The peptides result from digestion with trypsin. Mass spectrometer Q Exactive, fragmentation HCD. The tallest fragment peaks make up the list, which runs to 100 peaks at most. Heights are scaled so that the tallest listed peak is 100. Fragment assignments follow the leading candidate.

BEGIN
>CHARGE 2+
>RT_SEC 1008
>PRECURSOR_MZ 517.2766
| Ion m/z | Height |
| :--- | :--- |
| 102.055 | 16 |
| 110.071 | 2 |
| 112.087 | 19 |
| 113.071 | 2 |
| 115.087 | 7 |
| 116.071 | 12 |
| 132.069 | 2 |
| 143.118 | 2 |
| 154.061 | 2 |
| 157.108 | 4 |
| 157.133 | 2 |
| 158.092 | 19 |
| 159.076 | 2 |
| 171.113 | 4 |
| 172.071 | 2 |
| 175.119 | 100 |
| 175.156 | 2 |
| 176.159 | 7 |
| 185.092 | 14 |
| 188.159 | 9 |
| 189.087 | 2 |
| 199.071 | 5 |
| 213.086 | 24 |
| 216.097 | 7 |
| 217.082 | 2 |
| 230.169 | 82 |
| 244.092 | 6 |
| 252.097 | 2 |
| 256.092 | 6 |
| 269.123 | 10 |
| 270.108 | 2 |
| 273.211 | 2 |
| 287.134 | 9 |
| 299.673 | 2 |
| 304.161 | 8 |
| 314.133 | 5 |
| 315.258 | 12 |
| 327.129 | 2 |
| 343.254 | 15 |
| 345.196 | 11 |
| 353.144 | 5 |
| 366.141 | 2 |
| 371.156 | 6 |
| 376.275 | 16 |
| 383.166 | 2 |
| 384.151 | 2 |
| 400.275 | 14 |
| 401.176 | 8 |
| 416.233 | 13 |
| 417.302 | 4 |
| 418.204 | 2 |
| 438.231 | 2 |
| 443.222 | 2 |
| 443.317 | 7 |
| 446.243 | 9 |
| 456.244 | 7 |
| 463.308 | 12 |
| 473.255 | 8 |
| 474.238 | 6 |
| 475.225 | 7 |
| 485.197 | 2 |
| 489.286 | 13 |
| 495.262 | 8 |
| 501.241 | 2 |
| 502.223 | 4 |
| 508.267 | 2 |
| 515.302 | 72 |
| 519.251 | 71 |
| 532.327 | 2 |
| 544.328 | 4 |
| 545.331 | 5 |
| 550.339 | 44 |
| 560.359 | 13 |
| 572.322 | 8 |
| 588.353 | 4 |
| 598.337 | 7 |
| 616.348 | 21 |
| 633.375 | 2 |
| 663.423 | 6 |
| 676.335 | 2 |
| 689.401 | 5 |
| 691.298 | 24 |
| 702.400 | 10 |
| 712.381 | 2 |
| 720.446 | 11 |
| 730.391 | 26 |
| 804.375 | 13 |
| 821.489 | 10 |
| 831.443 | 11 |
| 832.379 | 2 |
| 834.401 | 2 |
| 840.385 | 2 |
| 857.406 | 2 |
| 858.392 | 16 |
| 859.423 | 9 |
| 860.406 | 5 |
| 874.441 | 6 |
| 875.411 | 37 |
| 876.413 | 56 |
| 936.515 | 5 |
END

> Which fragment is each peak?
175.12 → y1 +R
304.16 → y2 +E
418.20 → y3 +N
519.25 → y4 +T
691.30 → y6 +GD
343.25 → b1 +(+229.16)-L
400.28 → b2 +G
515.30 → b3 +D
616.35 → b4 +T
730.39 → b5 +N
157.11 → y1-H2O
158.09 → y1-NH3
287.13 → y2-NH3
401.18 → y3-NH3
501.24 → y4-H2O
502.22 → y4-NH3
598.34 → b4-H2O
712.38 → b5-H2O
315.26 → a1
588.35 → a4
702.40 → a5
508.27 → prec-H2O^2
102.06 → Imm-E
112.09 → Imm-R-NH3
230.17 → tag ion

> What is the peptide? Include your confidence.
1. (+229.16)-LGDTNER, 99%

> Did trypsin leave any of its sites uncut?
The peptide contains none.

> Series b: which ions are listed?
b1, b2, b3, b4 and b5.

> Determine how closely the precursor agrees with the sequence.
The mass error is -1.6 ppm, as the calculated m/z is 517.2774.